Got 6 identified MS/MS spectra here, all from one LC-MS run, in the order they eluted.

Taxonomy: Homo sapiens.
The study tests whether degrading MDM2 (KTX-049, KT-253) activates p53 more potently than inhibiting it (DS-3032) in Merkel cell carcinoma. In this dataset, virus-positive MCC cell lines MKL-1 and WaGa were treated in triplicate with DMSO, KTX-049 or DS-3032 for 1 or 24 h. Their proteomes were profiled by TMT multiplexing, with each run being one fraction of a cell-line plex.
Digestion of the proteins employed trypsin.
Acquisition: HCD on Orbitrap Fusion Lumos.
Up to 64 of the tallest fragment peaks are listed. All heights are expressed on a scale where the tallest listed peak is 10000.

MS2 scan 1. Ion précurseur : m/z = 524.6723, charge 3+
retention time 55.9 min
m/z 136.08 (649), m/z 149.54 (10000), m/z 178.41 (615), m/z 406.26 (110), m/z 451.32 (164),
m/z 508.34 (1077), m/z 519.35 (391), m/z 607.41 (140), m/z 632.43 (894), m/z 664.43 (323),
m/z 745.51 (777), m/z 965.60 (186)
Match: [TMTpro]-TILLYGVGK[TMTpro] - 0.99
Calculated mass: 1570.9944 Da
Error: +0.5 ppm
Matched intensity: 31%
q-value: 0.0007
Peak labels:
m/z 136.08 (649) = Imm-Y, m/z 149.54 (10000) = ?, m/z 178.41 (615) = ?, m/z 406.26 (110) = b1, m/z 451.32 (164) = y1,
m/z 508.34 (1077) = y2, m/z 519.35 (391) = b2, m/z 607.41 (140) = y3, m/z 632.43 (894) = b3, m/z 664.43 (323) = y4,
m/z 745.51 (777) = b4, m/z 965.60 (186) = b6

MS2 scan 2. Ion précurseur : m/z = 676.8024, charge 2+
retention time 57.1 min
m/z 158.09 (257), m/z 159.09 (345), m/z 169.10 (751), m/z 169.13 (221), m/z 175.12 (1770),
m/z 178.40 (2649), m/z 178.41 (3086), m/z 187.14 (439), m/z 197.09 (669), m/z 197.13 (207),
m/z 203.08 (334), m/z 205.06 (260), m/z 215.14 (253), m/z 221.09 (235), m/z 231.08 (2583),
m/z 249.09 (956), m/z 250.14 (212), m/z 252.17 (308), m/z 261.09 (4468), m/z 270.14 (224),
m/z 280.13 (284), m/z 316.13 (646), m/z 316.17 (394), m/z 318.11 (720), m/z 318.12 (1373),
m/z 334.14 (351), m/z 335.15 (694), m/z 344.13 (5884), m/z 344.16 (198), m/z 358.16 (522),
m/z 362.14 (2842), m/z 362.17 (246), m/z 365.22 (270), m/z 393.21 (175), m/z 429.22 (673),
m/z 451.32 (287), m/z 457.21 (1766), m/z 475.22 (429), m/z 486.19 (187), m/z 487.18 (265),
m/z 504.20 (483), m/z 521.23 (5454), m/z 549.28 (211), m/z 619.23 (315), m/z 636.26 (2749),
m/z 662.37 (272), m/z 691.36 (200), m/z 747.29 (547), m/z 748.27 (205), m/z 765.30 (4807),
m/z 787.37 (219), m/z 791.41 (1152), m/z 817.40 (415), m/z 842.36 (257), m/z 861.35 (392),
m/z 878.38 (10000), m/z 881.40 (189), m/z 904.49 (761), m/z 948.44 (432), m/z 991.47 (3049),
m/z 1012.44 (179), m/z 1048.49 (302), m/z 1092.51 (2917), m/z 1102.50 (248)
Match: [Acetyl]-AM[Oxidation]TLLEDWC[Carbamidomethyl]R - 0.99
Calculated mass: 1351.5901 Da
Error: +0.1 ppm
Matched intensity: 77%
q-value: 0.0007
Peak labels:
m/z 158.09 (257) = y1-NH3, m/z 159.09 (345) = Imm-W, m/z 169.10 (751) = ?, m/z 169.13 (221) = ?, m/z 175.12 (1770) = y1,
m/z 178.40 (2649) = ?, m/z 178.41 (3086) = ?, m/z 187.14 (439) = internal-TL-CO, m/z 197.09 (669) = b2-CH4SO, m/z 197.13 (207) = internal-TL-H2O,
m/z 203.08 (334) = ?, m/z 205.06 (260) = ?, m/z 215.14 (253) = internal-TL, m/z 221.09 (235) = internal-M[Oxidation]T-CO, m/z 231.08 (2583) = internal-M[Oxidation]T-H2O,
m/z 249.09 (956) = internal-M[Oxidation]T, m/z 250.14 (212) = ?, m/z 252.17 (308) = ?, m/z 261.09 (4468) = b2, m/z 270.14 (224) = ?,
m/z 280.13 (284) = ?, m/z 316.13 (646) = ?, m/z 316.17 (394) = ?, m/z 318.11 (720) = ?, m/z 318.12 (1373) = y2-NH3,
m/z 334.14 (351) = a3, m/z 335.15 (694) = y2, m/z 344.13 (5884) = b3-H2O, m/z 344.16 (198) = internal-M[Oxidation]TL-H2O, m/z 358.16 (522) = internal-LED,
m/z 362.14 (2842) = b3, m/z 362.17 (246) = internal-M[Oxidation]TL, m/z 365.22 (270) = ?, m/z 393.21 (175) = ?, m/z 429.22 (673) = ?,
m/z 451.32 (287) = ?, m/z 457.21 (1766) = b4-H2O, m/z 475.22 (429) = b4, m/z 486.19 (187) = ?, m/z 487.18 (265) = ?,
m/z 504.20 (483) = y3-NH3, m/z 521.23 (5454) = y3, m/z 549.28 (211) = ?, m/z 619.23 (315) = y4-NH3, m/z 636.26 (2749) = y4,
m/z 662.37 (272) = ?, m/z 691.36 (200) = ?, m/z 747.29 (547) = y5-H2O, m/z 748.27 (205) = y5-NH3, m/z 765.30 (4807) = y5,
m/z 787.37 (219) = ?, m/z 791.41 (1152) = ?, m/z 817.40 (415) = ?, m/z 842.36 (257) = ?, m/z 861.35 (392) = y6-NH3,
m/z 878.38 (10000) = y6, m/z 881.40 (189) = ?, m/z 904.49 (761) = ?, m/z 948.44 (432) = ?, m/z 991.47 (3049) = y7,
m/z 1012.44 (179) = ?, m/z 1048.49 (302) = ?, m/z 1092.51 (2917) = y8, m/z 1102.50 (248) = ?

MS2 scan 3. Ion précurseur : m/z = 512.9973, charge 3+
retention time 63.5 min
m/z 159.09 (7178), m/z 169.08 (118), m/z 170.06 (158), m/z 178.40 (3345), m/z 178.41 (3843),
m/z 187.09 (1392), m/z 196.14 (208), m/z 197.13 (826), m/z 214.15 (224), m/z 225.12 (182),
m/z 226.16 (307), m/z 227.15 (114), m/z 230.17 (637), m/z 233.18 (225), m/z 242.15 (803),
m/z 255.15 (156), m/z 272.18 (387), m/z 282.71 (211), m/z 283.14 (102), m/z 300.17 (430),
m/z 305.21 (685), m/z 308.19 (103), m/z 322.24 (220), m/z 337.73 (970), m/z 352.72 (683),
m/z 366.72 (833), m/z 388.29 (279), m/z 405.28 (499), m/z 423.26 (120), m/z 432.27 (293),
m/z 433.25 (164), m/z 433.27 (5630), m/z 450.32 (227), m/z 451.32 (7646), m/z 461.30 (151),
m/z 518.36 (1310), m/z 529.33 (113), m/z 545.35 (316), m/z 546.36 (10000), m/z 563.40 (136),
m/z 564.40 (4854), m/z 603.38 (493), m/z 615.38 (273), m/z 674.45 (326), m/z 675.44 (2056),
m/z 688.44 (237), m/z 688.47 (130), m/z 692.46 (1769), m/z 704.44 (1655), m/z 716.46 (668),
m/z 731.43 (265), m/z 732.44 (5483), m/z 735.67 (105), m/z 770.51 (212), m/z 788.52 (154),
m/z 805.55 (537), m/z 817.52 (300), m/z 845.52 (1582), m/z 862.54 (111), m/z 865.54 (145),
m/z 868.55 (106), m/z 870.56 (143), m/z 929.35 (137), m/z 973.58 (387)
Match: [TMTpro]-QLWLQLK[TMTpro] - 0.99
Calculated mass: 1535.9685 Da
Error: +1.0 ppm
Matched intensity: 74%
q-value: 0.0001
Peak labels:
m/z 159.09 (7178) = Imm-W, m/z 169.08 (118) = ?, m/z 170.06 (158) = ?, m/z 178.40 (3345) = ?, m/z 178.41 (3843) = ?,
m/z 187.09 (1392) = ?, m/z 196.14 (208) = ?, m/z 197.13 (826) = ?, m/z 214.15 (224) = internal-LQ-CO, m/z 225.12 (182) = ?,
m/z 226.16 (307) = y1^2+, m/z 227.15 (114) = ?, m/z 230.17 (637) = ?, m/z 233.18 (225) = ?, m/z 242.15 (803) = internal-LQ,
m/z 255.15 (156) = ?, m/z 272.18 (387) = internal-LW-CO, m/z 282.71 (211) = y2^2+, m/z 283.14 (102) = ?, m/z 300.17 (430) = internal-LW,
m/z 305.21 (685) = intact tag, m/z 308.19 (103) = ?, m/z 322.24 (220) = ?, m/z 337.73 (970) = ?, m/z 352.72 (683) = ?,
m/z 366.72 (833) = ?, m/z 388.29 (279) = ?, m/z 405.28 (499) = a1, m/z 423.26 (120) = ?, m/z 432.27 (293) = ?,
m/z 433.25 (164) = ?, m/z 433.27 (5630) = b1, m/z 450.32 (227) = ?, m/z 451.32 (7646) = y1, m/z 461.30 (151) = ?,
m/z 518.36 (1310) = a2, m/z 529.33 (113) = b2-NH3, m/z 545.35 (316) = ?, m/z 546.36 (10000) = b2, m/z 563.40 (136) = ?,
m/z 564.40 (4854) = y2, m/z 603.38 (493) = ?, m/z 615.38 (273) = ?, m/z 674.45 (326) = y3-H2O, m/z 675.44 (2056) = y3-NH3,
m/z 688.44 (237) = ?, m/z 688.47 (130) = ?, m/z 692.46 (1769) = y3, m/z 704.44 (1655) = a3, m/z 716.46 (668) = ?,
m/z 731.43 (265) = ?, m/z 732.44 (5483) = b3, m/z 735.67 (105) = ?, m/z 770.51 (212) = ?, m/z 788.52 (154) = y4-NH3,
m/z 805.55 (537) = y4, m/z 817.52 (300) = a4, m/z 845.52 (1582) = b4, m/z 862.54 (111) = ?, m/z 865.54 (145) = ?,
m/z 868.55 (106) = ?, m/z 870.56 (143) = ?, m/z 929.35 (137) = ?, m/z 973.58 (387) = b5

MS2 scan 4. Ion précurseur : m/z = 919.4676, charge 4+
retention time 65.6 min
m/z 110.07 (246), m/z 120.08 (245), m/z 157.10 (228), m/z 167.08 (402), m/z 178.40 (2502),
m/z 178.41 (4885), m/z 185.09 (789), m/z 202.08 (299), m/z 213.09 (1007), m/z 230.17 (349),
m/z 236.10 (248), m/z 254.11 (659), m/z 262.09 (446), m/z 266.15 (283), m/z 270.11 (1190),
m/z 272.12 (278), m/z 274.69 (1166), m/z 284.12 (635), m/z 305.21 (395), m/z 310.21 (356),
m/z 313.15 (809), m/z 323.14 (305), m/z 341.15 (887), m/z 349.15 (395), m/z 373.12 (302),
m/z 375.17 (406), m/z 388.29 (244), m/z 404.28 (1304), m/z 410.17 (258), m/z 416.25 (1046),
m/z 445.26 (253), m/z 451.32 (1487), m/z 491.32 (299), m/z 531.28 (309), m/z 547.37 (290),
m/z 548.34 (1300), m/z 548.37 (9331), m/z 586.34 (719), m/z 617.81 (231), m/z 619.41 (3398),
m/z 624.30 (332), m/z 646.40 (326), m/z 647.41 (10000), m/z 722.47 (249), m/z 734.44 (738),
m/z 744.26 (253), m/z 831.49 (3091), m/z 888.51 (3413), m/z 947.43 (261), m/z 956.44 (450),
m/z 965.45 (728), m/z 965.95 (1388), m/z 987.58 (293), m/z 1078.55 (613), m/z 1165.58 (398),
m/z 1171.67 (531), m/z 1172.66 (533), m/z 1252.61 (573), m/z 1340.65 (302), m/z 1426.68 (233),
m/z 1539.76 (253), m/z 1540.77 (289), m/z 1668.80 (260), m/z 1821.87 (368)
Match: [TMTpro]-VSGVPSSC[Carbamidomethyl]SSSSLENM[Oxidation]LLFNSPSVGPDAPK[TMTpro] - 0.99
Calculated mass: 3673.8465 Da
Error: -1.4 ppm
Matched intensity: 76%
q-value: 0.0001
Peak labels:
m/z 110.07 (246) = ?, m/z 120.08 (245) = Imm-F, m/z 157.10 (228) = internal-GV, m/z 167.08 (402) = internal-PS-H2O, m/z 178.40 (2502) = ?,
m/z 178.41 (4885) = ?, m/z 185.09 (789) = internal-PS, m/z 202.08 (299) = internal-NS, m/z 213.09 (1007) = internal-PD, m/z 230.17 (349) = ?,
m/z 236.10 (248) = ?, m/z 254.11 (659) = internal-PSS-H2O, m/z 262.09 (446) = internal-NM[Oxidation], m/z 266.15 (283) = ?, m/z 270.11 (1190) = internal-GPD,
m/z 272.12 (278) = internal-PSS, m/z 274.69 (1166) = y2^2+, m/z 284.12 (635) = internal-PDA, m/z 305.21 (395) = intact tag, m/z 310.21 (356) = y3^2+,
m/z 313.15 (809) = ?, m/z 323.14 (305) = ?, m/z 341.15 (887) = internal-GPDA, m/z 349.15 (395) = internal-FNS, m/z 373.12 (302) = ?,
m/z 375.17 (406) = internal-NM[Oxidation]L, m/z 388.29 (244) = ?, m/z 404.28 (1304) = b1, m/z 410.17 (258) = ?, m/z 416.25 (1046) = y5^2+,
m/z 445.26 (253) = ?, m/z 451.32 (1487) = y1, m/z 491.32 (299) = b2, m/z 531.28 (309) = ?, m/z 547.37 (290) = ?,
m/z 548.34 (1300) = b3, m/z 548.37 (9331) = y2, m/z 586.34 (719) = y9^2+, m/z 617.81 (231) = ?, m/z 619.41 (3398) = y3,
m/z 624.30 (332) = ?, m/z 646.40 (326) = ?, m/z 647.41 (10000) = b4, m/z 722.47 (249) = ?, m/z 734.44 (738) = y4,
m/z 744.26 (253) = ?, m/z 831.49 (3091) = b6, m/z 888.51 (3413) = y6, m/z 947.43 (261) = ?, m/z 956.44 (450) = ?,
m/z 965.45 (728) = ?, m/z 965.95 (1388) = ?, m/z 987.58 (293) = y7, m/z 1078.55 (613) = b8, m/z 1165.58 (398) = b9,
m/z 1171.67 (531) = y9, m/z 1172.66 (533) = y9 iso1, m/z 1252.61 (573) = b10, m/z 1340.65 (302) = ?, m/z 1426.68 (233) = b12,
m/z 1539.76 (253) = b13, m/z 1540.77 (289) = b13 iso1, m/z 1668.80 (260) = b14, m/z 1821.87 (368) = ?

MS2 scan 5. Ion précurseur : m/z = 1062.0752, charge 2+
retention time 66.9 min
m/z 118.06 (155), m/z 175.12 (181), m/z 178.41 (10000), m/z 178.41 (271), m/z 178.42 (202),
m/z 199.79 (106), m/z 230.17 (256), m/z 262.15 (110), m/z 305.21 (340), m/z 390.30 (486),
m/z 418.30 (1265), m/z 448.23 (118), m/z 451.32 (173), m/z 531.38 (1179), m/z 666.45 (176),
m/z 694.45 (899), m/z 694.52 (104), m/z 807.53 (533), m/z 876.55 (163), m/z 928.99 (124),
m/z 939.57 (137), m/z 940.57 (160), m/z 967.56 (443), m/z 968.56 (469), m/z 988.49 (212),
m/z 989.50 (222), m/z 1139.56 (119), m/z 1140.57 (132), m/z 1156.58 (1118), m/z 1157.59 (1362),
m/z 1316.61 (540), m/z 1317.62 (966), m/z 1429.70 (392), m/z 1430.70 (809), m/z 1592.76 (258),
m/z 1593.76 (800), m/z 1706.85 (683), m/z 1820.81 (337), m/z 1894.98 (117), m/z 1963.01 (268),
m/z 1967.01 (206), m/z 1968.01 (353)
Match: [TMTpro]-LLYLC[Carbamidomethyl]PAGGGAAVQWSR - 0.99
Calculated mass: 2122.1318 Da
Error: +1.9 ppm
Matched intensity: 40%
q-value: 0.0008
Peak labels:
m/z 118.06 (155) = ?, m/z 175.12 (181) = y1, m/z 178.41 (10000) = ?, m/z 178.41 (271) = ?, m/z 178.42 (202) = ?,
m/z 199.79 (106) = ?, m/z 230.17 (256) = ?, m/z 262.15 (110) = y2, m/z 305.21 (340) = intact tag, m/z 390.30 (486) = a1,
m/z 418.30 (1265) = b1, m/z 448.23 (118) = y3, m/z 451.32 (173) = ?, m/z 531.38 (1179) = b2, m/z 666.45 (176) = a3,
m/z 694.45 (899) = b3, m/z 694.52 (104) = ?, m/z 807.53 (533) = b4, m/z 876.55 (163) = ?, m/z 928.99 (124) = ?,
m/z 939.57 (137) = a5, m/z 940.57 (160) = a5 iso1, m/z 967.56 (443) = b5, m/z 968.56 (469) = b5 iso1, m/z 988.49 (212) = y10,
m/z 989.50 (222) = y10 iso1, m/z 1139.56 (119) = y12-NH3, m/z 1140.57 (132) = y12-NH3 iso1, m/z 1156.58 (1118) = y12, m/z 1157.59 (1362) = y12 iso1,
m/z 1316.61 (540) = y13, m/z 1317.62 (966) = ?, m/z 1429.70 (392) = y14, m/z 1430.70 (809) = ?, m/z 1592.76 (258) = y15,
m/z 1593.76 (800) = ?, m/z 1706.85 (683) = ?, m/z 1820.81 (337) = ?, m/z 1894.98 (117) = ?, m/z 1963.01 (268) = ?,
m/z 1967.01 (206) = ?, m/z 1968.01 (353) = ?

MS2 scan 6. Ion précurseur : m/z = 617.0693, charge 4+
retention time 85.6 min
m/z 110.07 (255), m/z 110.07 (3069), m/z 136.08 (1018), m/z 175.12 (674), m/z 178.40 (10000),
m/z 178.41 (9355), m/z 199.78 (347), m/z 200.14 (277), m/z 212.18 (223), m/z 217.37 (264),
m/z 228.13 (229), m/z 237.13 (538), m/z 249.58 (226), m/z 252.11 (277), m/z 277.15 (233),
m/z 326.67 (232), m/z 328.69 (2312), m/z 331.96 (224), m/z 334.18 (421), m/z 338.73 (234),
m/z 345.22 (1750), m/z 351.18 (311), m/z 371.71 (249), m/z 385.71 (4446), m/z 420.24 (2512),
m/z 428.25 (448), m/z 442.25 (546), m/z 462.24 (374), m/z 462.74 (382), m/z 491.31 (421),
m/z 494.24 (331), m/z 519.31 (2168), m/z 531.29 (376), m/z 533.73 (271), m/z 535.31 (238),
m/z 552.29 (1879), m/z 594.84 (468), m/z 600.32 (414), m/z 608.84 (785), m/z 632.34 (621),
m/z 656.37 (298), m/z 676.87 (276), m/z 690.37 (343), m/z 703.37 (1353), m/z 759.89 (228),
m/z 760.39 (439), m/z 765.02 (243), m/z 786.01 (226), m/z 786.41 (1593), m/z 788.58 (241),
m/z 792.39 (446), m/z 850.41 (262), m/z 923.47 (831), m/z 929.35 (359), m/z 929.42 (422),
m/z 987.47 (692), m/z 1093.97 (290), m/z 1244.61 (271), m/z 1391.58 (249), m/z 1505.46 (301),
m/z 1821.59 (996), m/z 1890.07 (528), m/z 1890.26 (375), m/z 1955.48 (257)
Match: [TMTpro]-DVHNIYGLYVHM[Oxidation]ATADGLR - 0.99
Calculated mass: 2464.2494 Da
Error: -0.5 ppm
Matched intensity: 52%
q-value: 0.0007
Peak labels:
m/z 110.07 (255) = ?, m/z 110.07 (3069) = Imm-H, m/z 136.08 (1018) = Imm-Y, m/z 175.12 (674) = y1, m/z 178.40 (10000) = ?,
m/z 178.41 (9355) = ?, m/z 199.78 (347) = ?, m/z 200.14 (277) = internal-NI-CO, m/z 212.18 (223) = ?, m/z 217.37 (264) = ?,
m/z 228.13 (229) = internal-NI, m/z 237.13 (538) = internal-VH, m/z 249.58 (226) = ?, m/z 252.11 (277) = internal-HN, m/z 277.15 (233) = internal-IY,
m/z 326.67 (232) = ?, m/z 328.69 (2312) = b3^2+, m/z 331.96 (224) = ?, m/z 334.18 (421) = internal-IYG, m/z 338.73 (234) = ?,
m/z 345.22 (1750) = y3, m/z 351.18 (311) = internal-VHN, m/z 371.71 (249) = ?, m/z 385.71 (4446) = b4^2+, m/z 420.24 (2512) = b1,
m/z 428.25 (448) = ?, m/z 442.25 (546) = b5^2+, m/z 462.24 (374) = y9-CH4SO^2+, m/z 462.74 (382) = y9-CH4SO^2+ iso1, m/z 491.31 (421) = a2,
m/z 494.24 (331) = y9^2+, m/z 519.31 (2168) = b2, m/z 531.29 (376) = y5, m/z 533.73 (271) = ?, m/z 535.31 (238) = ?,
m/z 552.29 (1879) = b7^2+, m/z 594.84 (468) = ?, m/z 600.32 (414) = b8-NH3^2+, m/z 608.84 (785) = b8^2+, m/z 632.34 (621) = y6,
m/z 656.37 (298) = b3, m/z 676.87 (276) = ?, m/z 690.37 (343) = b9^2+, m/z 703.37 (1353) = y7, m/z 759.89 (228) = ?,
m/z 760.39 (439) = ?, m/z 765.02 (243) = ?, m/z 786.01 (226) = ?, m/z 786.41 (1593) = y8-CH4SO, m/z 788.58 (241) = ?,
m/z 792.39 (446) = ?, m/z 850.41 (262) = y8, m/z 923.47 (831) = y9-CH4SO, m/z 929.35 (359) = ?, m/z 929.42 (422) = ?,
m/z 987.47 (692) = y9, m/z 1093.97 (290) = ?, m/z 1244.61 (271) = ?, m/z 1391.58 (249) = ?, m/z 1505.46 (301) = ?,
m/z 1821.59 (996) = ?, m/z 1890.07 (528) = ?, m/z 1890.26 (375) = ?, m/z 1955.48 (257) = ?